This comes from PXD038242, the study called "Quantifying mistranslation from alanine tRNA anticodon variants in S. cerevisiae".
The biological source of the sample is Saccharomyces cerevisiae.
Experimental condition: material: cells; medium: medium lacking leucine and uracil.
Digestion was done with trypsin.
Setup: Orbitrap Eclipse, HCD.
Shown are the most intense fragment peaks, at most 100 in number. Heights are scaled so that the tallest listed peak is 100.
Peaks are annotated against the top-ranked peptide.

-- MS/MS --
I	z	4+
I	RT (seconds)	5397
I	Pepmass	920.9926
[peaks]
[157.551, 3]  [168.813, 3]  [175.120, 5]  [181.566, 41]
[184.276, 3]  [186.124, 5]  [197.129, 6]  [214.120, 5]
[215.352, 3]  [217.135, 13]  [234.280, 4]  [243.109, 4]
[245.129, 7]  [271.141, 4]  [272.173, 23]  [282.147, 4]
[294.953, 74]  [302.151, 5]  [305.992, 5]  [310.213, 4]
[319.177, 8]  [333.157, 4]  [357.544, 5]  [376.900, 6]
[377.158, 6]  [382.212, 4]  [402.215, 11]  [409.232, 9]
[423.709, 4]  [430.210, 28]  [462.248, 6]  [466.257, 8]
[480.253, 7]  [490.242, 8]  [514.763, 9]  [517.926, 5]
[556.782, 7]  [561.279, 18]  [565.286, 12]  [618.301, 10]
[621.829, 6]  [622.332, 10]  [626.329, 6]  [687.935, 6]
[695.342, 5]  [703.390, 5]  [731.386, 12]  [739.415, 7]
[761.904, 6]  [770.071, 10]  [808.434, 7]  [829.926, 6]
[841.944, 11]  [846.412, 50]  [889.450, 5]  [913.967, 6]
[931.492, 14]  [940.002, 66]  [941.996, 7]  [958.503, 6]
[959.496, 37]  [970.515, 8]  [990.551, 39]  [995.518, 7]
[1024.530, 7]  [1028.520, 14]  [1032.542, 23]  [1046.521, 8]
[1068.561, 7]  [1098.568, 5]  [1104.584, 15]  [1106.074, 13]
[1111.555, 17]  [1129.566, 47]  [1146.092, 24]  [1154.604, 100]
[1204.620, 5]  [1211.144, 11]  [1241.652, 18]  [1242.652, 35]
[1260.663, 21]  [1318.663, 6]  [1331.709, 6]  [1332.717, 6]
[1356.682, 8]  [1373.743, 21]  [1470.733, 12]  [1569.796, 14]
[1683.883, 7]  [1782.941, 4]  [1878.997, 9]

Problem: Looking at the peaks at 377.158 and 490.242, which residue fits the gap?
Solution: The spacing comes out at 113.084. That corresponds to leucine or isoleucine (L/I), residue mass 113.084.

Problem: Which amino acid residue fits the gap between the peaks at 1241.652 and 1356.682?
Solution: The gap is 115.030, which matches aspartate (D), residue mass 115.027.

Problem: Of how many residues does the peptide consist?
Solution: Residue count: 34.

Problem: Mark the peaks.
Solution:
- y1, 175.120
- y2, 272.173
- y3, 409.232
- y8, 990.551
- y9, 1104.584
- y10, 1241.652
- y11, 1356.682
- y12, 1470.733
- y13, 1569.796
- y14^2, 841.944
- y16, 1878.997
- y16^2, 940.002
- y18^2, 1032.542
- y19^2, 1106.074
- y20^2, 1154.604
- y20^3, 770.071
- y21^2, 1211.144
- b4, 377.158
- b5, 490.242
- b6, 561.279
- b7, 618.301
- b8, 731.386
- b9, 846.412
- b9^2, 423.709
- b10, 959.496
- b10^2, 480.253
- b11, 1046.521
- b13, 1260.663
- b14, 1373.743
- y16-NH3^2, 931.492
- y17-NH3^2, 995.518
- y20-NH3^2, 1146.092
- b11-H2O, 1028.520
- b11-H2O^2, 514.763
- b12-H2O, 1129.566
- b12-H2O^2, 565.286
- b13-H2O, 1242.652
- b13-H2O^2, 621.829
- b19-NH3^2, 941.996
- a5, 462.248
- a8, 703.390
- int VN-CO, 186.124
- int PV, 197.129
- int VN, 214.120
- int PF-CO, 217.135
- int PF, 245.129
- int PFG, 302.151
- int PVI, 310.213
- int FGQ, 333.157
- int GQPV, 382.212
- int PFGQ, 430.210
- int PFGQPV, 626.329

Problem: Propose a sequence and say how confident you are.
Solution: (pyro)-QHAGLAGLDISTLLPFGQPVIVNDHNPNSK(ac)IHPR
Confidence: secure, 99%